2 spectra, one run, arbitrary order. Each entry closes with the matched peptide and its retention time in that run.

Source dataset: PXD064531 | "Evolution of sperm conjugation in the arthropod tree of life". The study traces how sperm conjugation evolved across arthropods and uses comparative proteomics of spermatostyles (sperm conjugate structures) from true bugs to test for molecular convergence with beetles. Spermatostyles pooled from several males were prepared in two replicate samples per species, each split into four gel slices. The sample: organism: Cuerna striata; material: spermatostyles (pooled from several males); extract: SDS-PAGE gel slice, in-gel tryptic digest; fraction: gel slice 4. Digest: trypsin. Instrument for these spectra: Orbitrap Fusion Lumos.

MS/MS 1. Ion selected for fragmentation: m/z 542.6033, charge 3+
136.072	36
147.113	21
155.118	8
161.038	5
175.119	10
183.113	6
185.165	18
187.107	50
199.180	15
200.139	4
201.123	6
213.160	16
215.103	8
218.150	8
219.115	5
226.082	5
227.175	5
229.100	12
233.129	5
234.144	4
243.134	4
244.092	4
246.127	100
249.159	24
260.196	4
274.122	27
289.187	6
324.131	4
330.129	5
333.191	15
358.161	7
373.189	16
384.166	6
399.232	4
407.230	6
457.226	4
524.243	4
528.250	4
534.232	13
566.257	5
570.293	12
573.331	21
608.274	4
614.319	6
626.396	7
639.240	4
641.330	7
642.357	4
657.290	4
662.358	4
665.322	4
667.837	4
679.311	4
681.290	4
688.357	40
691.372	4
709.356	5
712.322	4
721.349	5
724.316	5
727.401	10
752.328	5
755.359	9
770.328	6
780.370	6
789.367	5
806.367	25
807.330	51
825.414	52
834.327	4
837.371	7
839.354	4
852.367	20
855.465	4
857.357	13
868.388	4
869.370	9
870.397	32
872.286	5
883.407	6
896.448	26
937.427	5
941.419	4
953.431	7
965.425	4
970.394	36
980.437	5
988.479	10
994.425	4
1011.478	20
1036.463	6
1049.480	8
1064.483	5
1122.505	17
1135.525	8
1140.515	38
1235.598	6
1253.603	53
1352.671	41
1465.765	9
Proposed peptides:
* C(cam)LVLEDAHN(deam)GVQAAK (99%)
Ions assigned: y1 (147.113); int(LV-CO) (185.165); y2-H2O (200.139); y2-NH3 (201.123); int(LV) (213.160); y2 (218.150); int(LE) (243.134); a2 (246.127); b2 (274.122); y3 (289.187); int(DAH) (324.131); int(LED) (358.161); b3 (373.189); y4-H2O (399.232); int(VLED) (457.226); y6 (573.331); y13-H2O++ (667.837); y7 (688.357); b6-H2O (712.322); y8 (825.414); y9 (896.448); y10 (1011.478); y11-H2O (1122.505); y11 (1140.515); y12-H2O (1235.598); y12 (1253.603); y13 (1352.671); y14 (1465.765)
Recorded at 55.1 min

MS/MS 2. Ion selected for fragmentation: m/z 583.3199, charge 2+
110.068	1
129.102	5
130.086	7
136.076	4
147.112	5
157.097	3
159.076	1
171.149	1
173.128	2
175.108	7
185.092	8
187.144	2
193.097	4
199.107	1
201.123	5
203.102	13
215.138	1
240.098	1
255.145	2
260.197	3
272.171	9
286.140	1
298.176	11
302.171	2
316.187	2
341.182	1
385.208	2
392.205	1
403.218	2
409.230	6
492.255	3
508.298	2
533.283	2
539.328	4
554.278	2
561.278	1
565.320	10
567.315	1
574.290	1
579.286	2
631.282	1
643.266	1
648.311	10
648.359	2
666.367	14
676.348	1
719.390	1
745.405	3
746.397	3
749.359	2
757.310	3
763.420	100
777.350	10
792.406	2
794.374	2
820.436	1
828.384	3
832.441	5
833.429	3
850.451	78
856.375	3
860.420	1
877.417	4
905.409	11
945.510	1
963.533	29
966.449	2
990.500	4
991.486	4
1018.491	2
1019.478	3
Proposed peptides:
* TTISPTGVHPR (99%)
Ions assigned: int(GV-CO) (129.102); int(GV) (157.097); int(TG) (159.076); int(IS-CO) (173.128); a2 (175.108); b2-H2O (185.092); int(TI-CO) (187.144); int(PT) (199.107); int(IS) (201.123); b2 (203.102); int(TI) (215.138); y2-NH3 (255.145); y2 (272.171); int(SPT) (286.140); b3-H2O (298.176); int(TIS) (302.171); b3 (316.187); b4-H2O (385.208); y3-NH3 (392.205); b4 (403.218); y3 (409.230); int(PTGVH) (492.255); y4 (508.298); y5 (565.320); y6-H2O (648.359); y6 (666.367); y7-H2O (745.405); y7-NH3 (746.397); y7 (763.420); y8-H2O (832.441); y8-NH3 (833.429); y8 (850.451); y9 (963.533)
Recorded at 37.0 min